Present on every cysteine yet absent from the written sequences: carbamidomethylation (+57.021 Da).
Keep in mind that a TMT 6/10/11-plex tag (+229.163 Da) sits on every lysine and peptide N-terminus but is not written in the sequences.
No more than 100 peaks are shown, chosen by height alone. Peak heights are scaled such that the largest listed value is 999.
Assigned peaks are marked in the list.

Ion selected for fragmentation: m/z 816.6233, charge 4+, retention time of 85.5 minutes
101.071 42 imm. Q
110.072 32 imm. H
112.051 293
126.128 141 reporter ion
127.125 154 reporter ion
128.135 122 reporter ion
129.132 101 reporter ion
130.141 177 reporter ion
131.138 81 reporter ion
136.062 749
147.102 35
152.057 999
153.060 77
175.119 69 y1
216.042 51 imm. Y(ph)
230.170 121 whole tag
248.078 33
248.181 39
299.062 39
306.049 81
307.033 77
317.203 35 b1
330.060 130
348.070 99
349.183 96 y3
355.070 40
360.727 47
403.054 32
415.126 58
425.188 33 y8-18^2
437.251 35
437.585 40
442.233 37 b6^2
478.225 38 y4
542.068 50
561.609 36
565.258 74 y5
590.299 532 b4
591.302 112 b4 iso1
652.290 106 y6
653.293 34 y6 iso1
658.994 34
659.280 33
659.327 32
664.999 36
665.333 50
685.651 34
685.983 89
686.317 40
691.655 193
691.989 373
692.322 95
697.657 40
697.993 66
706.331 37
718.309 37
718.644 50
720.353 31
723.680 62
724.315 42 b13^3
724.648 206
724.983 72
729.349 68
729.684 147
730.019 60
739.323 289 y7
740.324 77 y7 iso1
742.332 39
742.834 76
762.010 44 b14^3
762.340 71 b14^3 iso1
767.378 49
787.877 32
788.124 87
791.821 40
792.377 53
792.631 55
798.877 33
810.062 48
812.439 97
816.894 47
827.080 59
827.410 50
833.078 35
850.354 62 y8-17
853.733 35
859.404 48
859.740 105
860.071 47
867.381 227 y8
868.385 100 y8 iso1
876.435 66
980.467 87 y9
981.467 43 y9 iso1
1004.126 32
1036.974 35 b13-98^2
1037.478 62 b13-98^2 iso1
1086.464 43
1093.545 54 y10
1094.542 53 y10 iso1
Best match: SSADHRKS[+79.9663]Y[+79.9663]EFEDLLQSSSESSR
P(correct): 99%
PTMs: phosphorylation on S8 and phosphorylation on Y9; Chemical formula: C125[13C]8H211N35[15N]2O54P2; Monoisotopic mass: 3262.4586 Da; Error: +1.7 ppm; Matched intensity: 36%; Precursor neutral mass: 3262.464 Da

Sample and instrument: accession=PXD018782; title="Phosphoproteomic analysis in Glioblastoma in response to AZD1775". The sample analysed here came from Homo sapiens. Sample conditions: strain: patient-derived xenograft line GBM22; material: glioblastoma xenograft tumour tissue; health: glioblastoma; method: TMT6plex labelling. Proteolysis: trypsin. Note that fragmentation was by HCD.